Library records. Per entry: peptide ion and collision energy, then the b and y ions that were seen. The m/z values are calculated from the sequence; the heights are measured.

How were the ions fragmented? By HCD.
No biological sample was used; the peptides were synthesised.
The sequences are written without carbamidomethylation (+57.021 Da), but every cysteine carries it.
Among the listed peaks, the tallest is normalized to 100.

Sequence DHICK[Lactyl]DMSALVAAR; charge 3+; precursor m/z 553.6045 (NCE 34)
[175.119,47] [y1]
[208.634,2] [y4^2+]
[246.156,10] [y2]
[253.093,37] [b2]
[265.176,4] [y5^2+]
[317.193,61] [y3]
[366.177,30] [b3]
[416.262,100] [y4]
[529.346,82] [y5]
[600.383,57] [y6]
[687.415,78] [y7]
[818.455,11] [y8]
[933.482,5] [y9]

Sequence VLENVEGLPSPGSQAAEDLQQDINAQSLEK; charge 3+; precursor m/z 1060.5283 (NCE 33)
[147.113,24] [y1]
[213.160,35] [b2]
[276.155,31] [y2]
[342.202,15] [b3]
[389.239,25] [y3]
[456.245,35] [b4]
[476.271,93] [y4]
[555.314,26] [b5]
[604.330,34] [y5]
[675.367,49] [y6]
[684.356,9] [b6]
[741.378,24] [b7]
[789.410,100] [y7]
[854.462,39] [b8]
[902.494,47] [y8]
[1017.521,76] [y9]
[1038.547,13] [b10]
[1071.519,42] [y20^2+]
[1145.580,64] [y10]
[1163.562,22] [y22^2+]
[1273.638,46] [y11]
[1386.722,25] [y12]
[1501.749,26] [y13]
[1630.792,18] [y14]
[1701.829,15] [y15]
[1772.866,7] [y16]

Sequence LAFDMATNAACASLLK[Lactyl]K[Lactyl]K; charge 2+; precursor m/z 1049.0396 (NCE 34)
[147.113,22] [y1]
[185.128,56] [b2]
[347.229,83] [y2]
[447.224,52] [b4]
[547.345,100] [y3]
[578.264,12] [b5]
[660.429,65] [y4]
[773.513,28] [y5]
[860.545,49] [y6]
[931.582,35] [y7]

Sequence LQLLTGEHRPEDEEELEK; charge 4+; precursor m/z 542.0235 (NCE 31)
[147.113,41] [y1]
[242.150,66] [b2]
[276.155,18] [y2]
[355.234,14] [b3]
[389.239,11] [y3]
[468.318,1] [b4]
[470.888,7] [y11^3+]
[518.282,17] [y4]
[532.909,12] [y13^3+]
[559.248,3] [y9^2+]
[566.592,37] [y14^3+]
[569.366,1] [b5]
[592.951,5] [b15^3+]
[604.287,26] [y15^3+]
[630.646,3] [b16^3+]
[637.299,15] [y10^2+]
[641.981,36] [y16^3+]
[647.325,7] [y5]
[673.660,6] [b17^3+]
[684.668,5] [y17^3+]
[695.360,1] [b12^2+]
[705.828,30] [y11^2+]
[755.430,1] [b7]
[770.350,10] [y12^2+]
[798.860,52] [y13^2+]
[849.384,100] [y14^2+]
[888.924,5] [b15^2+]
[891.394,2] [y7]
[905.926,43] [y15^2+]
[962.468,4] [y16^2+]
[1020.437,1] [y8]
[1048.590,1] [b9]
[1117.490,6] [y9]
[1273.591,1] [y10]

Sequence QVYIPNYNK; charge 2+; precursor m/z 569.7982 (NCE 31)
[147.113,52] [y1]
[228.134,20] [b2]
[261.156,12] [y2]
[318.161,7] [y5^2+]
[374.703,3] [y6^2+]
[391.198,5] [b3]
[424.219,12] [y3]
[456.235,5] [y7^2+]
[505.769,3] [y8^2+]
[538.262,13] [y4]
[635.315,100] [y5]
[748.399,12] [y6]
[911.462,12] [y7]
[1010.531,1] [y8]

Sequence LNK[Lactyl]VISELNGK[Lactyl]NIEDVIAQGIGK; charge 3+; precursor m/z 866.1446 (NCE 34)
[147.113,60] [y1]
[204.134,63] [y2]
[228.134,40] [b2]
[317.218,16] [y3]
[374.240,59] [y4]
[428.250,100] [b3]
[502.298,18] [y5]
[527.319,44] [b4]
[573.336,63] [y6]
[640.403,31] [b5]
[686.420,47] [y7]
[757.415,14] [y14^2+]
[785.488,14] [y8]
[856.477,16] [b7]
[900.515,42] [y9]
[1029.557,90] [y10]
[1142.642,23] [y11]
[1256.684,24] [y12]

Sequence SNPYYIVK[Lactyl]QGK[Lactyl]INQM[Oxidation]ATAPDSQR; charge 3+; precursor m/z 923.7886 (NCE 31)
[175.119,41] [y1]
[202.082,24] [b2]
[253.122,1] [y4^2+]
[299.135,13] [b3]
[301.648,2] [y5^2+]
[303.178,3] [y2]
[337.167,6] [y6^2+]
[390.210,24] [y3]
[423.209,4] [y8^2+]
[462.198,9] [b4]
[496.727,3] [y9^2+]
[505.237,6] [y4]
[560.756,2] [y10^2+]
[602.289,100] [y5]
[617.778,4] [y11^2+]
[625.262,12] [b5]
[673.326,38] [y6]
[674.320,18] [y12^2+]
[711.867,1] [b11^2+]
[738.346,17] [b6]
[768.409,1] [b12^2+]
[774.374,52] [y7]
[774.378,52] [y13^2+]
[802.888,1] [y14^2+]
[837.414,11] [b7]
[845.411,48] [y8]
[866.918,1] [y15^2+]
[966.976,6] [y16^2+]
[992.447,18] [y9]
[1016.510,3] [y17^2+]
[1037.530,9] [b8]
[1073.052,1] [y18^2+]
[1084.538,1] [b18^2+]
[1120.505,11] [y10]
[1165.589,2] [b9]
[1190.578,2] [b20^2+]
[1222.610,2] [b10]
[1234.548,17] [y11]
[1236.115,1] [y20^2+]
[1347.632,8] [y12]
[1422.726,1] [b11]
[1604.770,3] [y14]
[1732.828,3] [y15]

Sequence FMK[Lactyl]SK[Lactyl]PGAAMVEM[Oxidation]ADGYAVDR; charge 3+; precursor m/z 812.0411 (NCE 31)
[175.119,81] [y1]
[279.116,8] [b2]
[290.146,20] [y2]
[389.214,21] [y3]
[432.220,7] [b6^2+]
[460.251,57] [y4]
[460.731,28] [b7^2+]
[479.232,29] [b3]
[496.250,22] [b8^2+]
[507.221,2] [y9^2+]
[531.768,26] [b9^2+]
[566.264,25] [b4]
[571.743,5] [y10^2+]
[623.315,29] [y5]
[680.336,72] [y6]
[766.380,14] [b5]
[795.363,100] [y7]
[820.380,17] [b14^2+]
[866.400,68] [y8]
[920.455,16] [b7]
[934.930,6] [y17^2+]
[991.492,8] [b8]
[1013.436,27] [y9]
[1062.529,38] [b9]
[1142.478,55] [y10]
[1193.569,28] [b10]
[1241.547,31] [y11]
[1292.638,8] [b11]
[1372.587,11] [y12]

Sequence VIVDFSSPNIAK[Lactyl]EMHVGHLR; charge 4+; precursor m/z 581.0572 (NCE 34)
[175.119,16] [y1]
[213.160,24] [b2]
[288.203,7] [y2]
[312.228,2] [b3]
[359.709,3] [y6^2+]
[393.541,1] [y9^3+]
[417.221,1] [y10^3+]
[425.229,3] [y7^2+]
[425.262,5] [y3]
[427.255,4] [b4]
[482.283,29] [y4]
[489.751,4] [y8^2+]
[525.280,12] [y13^3+]
[574.324,3] [b5]
[581.352,100] [y5]
[583.302,1] [y15^3+]
[589.809,23] [y9^2+]
[625.327,41] [y10^2+]
[661.356,1] [b6]
[681.869,17] [y11^2+]
[718.411,17] [y6]
[738.891,13] [y12^2+]
[748.388,2] [b7]
[787.417,23] [y13^2+]
[830.933,5] [y14^2+]
[849.451,18] [y7]
[874.449,4] [y15^2+]
[947.983,3] [y16^2+]
[959.483,3] [b9]
[978.494,22] [y8]
[1005.497,2] [y17^2+]
[1178.610,14] [y9]
[1249.647,17] [y10]
[1362.731,2] [y11]
[1476.774,1] [y12]

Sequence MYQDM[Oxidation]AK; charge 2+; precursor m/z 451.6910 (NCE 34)
[147.113,8] [y1]
[218.150,2] [y2]
[304.639,64] [y5^2+]
[386.171,100] [y6^2+]
[608.271,24] [y5]
[771.334,54] [y6]